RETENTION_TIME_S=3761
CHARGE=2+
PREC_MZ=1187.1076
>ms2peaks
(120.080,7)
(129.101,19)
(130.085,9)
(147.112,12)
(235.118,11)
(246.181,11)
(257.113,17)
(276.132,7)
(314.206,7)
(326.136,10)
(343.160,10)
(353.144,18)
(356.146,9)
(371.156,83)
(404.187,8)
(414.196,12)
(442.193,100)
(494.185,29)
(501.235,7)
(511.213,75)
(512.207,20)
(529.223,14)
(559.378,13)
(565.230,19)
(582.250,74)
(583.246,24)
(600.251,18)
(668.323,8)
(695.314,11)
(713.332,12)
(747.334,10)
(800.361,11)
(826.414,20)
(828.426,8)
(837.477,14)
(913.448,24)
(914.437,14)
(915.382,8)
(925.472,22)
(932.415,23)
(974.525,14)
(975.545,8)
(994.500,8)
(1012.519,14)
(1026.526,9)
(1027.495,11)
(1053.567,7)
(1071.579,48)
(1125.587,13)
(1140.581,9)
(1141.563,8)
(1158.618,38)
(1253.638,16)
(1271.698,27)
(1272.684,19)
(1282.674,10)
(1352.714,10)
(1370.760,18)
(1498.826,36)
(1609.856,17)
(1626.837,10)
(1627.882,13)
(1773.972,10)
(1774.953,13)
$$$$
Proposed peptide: [Formyl]-LDNASAFQGAVISPHYDSLLVK [0.90]
Error: -0.2 ppm
Intensity explained: 68%
Order not fixed by the main ion series: L1-D2, Y16-D17, S18-L20
Peak assignments: immonium F (120.080), y1-H2O (129.101), y1-NH3 (130.085), y1 (147.112), PH internal (235.118), y2 (246.181), b2 (257.113), FQ internal (276.132), SLL internal (314.206), a3 (343.160), b3-H2O (353.144), b3 (371.156), a4 (414.196), b4 (442.193), b5-H2O (511.213), b5-NH3 (512.207), b5 (529.223), y5 (559.378), b6-H2O (582.250), b6-NH3 (583.246), b6 (600.251), b7 (747.334), y7 (837.477), b9-NH3 (915.382), b9 (932.415), y8 (974.525), y9-H2O (1053.567), y9 (1071.579), y10 (1158.618), y11 (1271.698), y12 (1370.760), y14 (1498.826), y15-NH3 (1609.856), y16 (1773.972)

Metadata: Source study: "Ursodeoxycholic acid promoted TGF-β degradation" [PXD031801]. The sample derives from Mus musculus. Sample details: strain: HEK293T; material: immunoprecipitate from cells. Protein cleavage by trypsin. Acquisition: HCD on Orbitrap Fusion Lumos.